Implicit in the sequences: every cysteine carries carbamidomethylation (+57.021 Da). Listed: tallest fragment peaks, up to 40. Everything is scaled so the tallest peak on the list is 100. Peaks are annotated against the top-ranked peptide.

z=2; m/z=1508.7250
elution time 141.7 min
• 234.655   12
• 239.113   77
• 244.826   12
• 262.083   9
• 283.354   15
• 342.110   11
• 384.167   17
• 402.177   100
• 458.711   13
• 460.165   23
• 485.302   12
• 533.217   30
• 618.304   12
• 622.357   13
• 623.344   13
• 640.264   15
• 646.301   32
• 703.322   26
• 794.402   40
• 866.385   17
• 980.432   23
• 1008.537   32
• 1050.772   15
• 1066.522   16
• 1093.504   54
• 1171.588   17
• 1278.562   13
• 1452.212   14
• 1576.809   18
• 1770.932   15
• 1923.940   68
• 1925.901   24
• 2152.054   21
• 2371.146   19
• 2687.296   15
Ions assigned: y5 = 622.36, y7 +GD = 794.40, y9 +TL = 1008.54, y10 +Y = 1171.59, y16 = 1923.94, y20 = 2371.15, b2 +TH = 239.11, b3 +Y = 402.18, b4 +M = 533.22, b5 +I = 646.30, b6 +G = 703.32, b7 +Y = 866.39, b8 +N = 980.43, b9 +L = 1093.50, b3-H2O = 384.17, a5 = 618.30, PSYEY internal = 640.26
Rank 1: THYMIGYNLPSYEYLYTLGDQYALK
How sure: high, 99%
Modified residues: none
Elemental formula: C142H202N30O41S
Precursor mass error: -0.3 ppm
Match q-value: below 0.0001
Taxon: Dicentrarchus labrax
Residues whose order the peaks leave open: T1-H2, P10-L15, T17-L18, G19-D20, Q21-K25

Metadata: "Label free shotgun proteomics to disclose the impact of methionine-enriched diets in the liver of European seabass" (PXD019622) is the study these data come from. The biological source of the sample is Dicentrarchus labrax. Protein digestion was performed with trypsin. Instrument of acquisition: Q Exactive.